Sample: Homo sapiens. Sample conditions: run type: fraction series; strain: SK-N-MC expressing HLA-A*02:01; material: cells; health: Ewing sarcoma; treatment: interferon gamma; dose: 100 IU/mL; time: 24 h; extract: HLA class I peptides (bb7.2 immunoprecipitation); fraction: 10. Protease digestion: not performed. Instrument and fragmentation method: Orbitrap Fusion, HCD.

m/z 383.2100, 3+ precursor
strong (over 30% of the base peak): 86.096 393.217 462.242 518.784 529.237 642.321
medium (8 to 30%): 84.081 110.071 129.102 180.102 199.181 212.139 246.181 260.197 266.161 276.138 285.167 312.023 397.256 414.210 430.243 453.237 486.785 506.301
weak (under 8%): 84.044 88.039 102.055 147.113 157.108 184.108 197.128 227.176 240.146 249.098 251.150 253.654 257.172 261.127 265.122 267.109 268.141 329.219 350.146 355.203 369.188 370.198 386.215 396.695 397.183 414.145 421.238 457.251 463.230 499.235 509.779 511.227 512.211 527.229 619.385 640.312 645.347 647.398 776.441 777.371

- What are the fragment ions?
  Imm-E-H2O = 84.04, Imm-K-NH3 = 84.08, Imm-L/I = 86.10, Imm-D = 88.04, Imm-E = 102.06, y2 = 246.18, y4^2 = 253.65, a2 = 257.17, int IM[+15.9949] = 261.13, b4^2 = 265.12, b2-NH3 = 268.14, int M[+15.9949]K = 276.14, b2 = 285.17, y3-CH4SO = 329.22, a3 = 386.22, y3 = 393.22, b3-NH3 = 397.18, b3 = 414.21, y4 = 506.30, b4-H2O = 511.23, b4-NH3 = 512.21, b4 = 529.24, y5 = 619.39, b5 = 642.32

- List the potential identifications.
  RQEDLIM[+15.9949]KV
Match probability: 0.99
Probable co-eluting peptide: ILM[+15.9949]EHIHKL, charge 3, m/z 383.89; its peaks: b2 = 227.18, y2 = 260.20, y3 = 397.26, b5 = 640.31, y5 = 647.40, y6 = 776.44